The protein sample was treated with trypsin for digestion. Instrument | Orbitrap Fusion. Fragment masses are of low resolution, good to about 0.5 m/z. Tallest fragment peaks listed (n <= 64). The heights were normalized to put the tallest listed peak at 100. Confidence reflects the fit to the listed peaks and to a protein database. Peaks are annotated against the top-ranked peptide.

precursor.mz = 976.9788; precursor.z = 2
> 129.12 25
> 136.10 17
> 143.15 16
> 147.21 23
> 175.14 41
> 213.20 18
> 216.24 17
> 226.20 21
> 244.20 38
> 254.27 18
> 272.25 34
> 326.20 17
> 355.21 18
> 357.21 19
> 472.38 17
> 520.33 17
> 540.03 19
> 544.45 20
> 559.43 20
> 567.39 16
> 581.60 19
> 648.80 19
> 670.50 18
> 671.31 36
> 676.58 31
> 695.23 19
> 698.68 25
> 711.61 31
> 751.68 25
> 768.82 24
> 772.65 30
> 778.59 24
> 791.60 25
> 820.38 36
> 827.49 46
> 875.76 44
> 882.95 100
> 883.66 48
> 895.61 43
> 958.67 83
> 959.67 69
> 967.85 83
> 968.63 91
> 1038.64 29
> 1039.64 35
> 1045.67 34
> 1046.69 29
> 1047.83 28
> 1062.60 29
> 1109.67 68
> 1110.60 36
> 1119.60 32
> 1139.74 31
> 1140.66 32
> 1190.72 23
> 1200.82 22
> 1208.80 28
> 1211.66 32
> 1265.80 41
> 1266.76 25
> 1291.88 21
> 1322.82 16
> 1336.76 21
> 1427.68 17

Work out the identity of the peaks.
967.85	precursor-H2O++
1109.67	y11
827.49	b9-NH3
175.14	y1
1265.80	y13
1110.60	y11 isotope
671.31	b7-NH3
272.25	y2
676.58	y6
1038.64	y10
1208.80	y12
1266.76	y13 isotope
1190.72	y12-H2O
1336.76	y14
670.50	b7-H2O
254.27	y2-H2O
216.24	b2
520.33	y4

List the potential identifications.
QSSSLNAGVAGASFGVTM[+15.9949]PR
ID confidence: secure

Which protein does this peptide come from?
Type II inositol polyphosphate 5-phosphatase 15 (IP5P15, Q84W55), residues 710 to 729; number of other genes with the same peptide: 3.

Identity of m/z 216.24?
Assignment for m/z 216.24: b2, i.e. the first 2 residues (QS), charge 1+.